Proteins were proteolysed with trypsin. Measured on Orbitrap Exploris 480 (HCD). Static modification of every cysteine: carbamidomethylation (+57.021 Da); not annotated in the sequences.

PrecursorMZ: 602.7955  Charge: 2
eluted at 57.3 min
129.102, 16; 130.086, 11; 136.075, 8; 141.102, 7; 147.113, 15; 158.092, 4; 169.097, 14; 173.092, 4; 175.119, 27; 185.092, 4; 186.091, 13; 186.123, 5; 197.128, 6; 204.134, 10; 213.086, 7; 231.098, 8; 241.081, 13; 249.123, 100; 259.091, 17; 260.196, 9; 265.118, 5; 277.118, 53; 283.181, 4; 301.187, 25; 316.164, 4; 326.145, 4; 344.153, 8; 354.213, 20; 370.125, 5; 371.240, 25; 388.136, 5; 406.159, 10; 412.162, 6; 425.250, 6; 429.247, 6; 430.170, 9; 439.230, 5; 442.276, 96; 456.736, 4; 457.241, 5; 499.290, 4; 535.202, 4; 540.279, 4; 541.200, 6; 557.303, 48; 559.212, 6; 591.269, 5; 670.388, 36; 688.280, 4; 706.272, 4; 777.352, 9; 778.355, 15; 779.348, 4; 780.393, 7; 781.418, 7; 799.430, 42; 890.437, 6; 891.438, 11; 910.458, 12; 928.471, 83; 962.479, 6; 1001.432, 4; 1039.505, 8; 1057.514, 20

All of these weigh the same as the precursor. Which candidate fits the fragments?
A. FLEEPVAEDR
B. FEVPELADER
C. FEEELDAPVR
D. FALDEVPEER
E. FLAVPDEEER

FEEELDAPVR, listed as C.

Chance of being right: 99%
Peak labels: 249.12 a2, 442.28 y4, 928.47 y8, 277.12 b2, 557.30 y5, 799.43 y7, 670.39 y6, 175.12 y1, 371.24 y3, 354.21 y3-NH3, 1057.51 y9, 259.09 internal EE, 169.10 internal AP, 241.08 internal EE-H2O, 910.46 y8-H2O, 406.16 b3, 231.10 internal EE-CO, 1039.51 y9-H2O, 141.10 internal AP-CO, 781.42 y7-H2O, 197.13 internal PV, 425.25 y4-NH3, 370.13 internal EEE-H2O, 388.14 internal EEE, 158.09 y1-NH3, 535.20 b4, 540.28 y5-NH3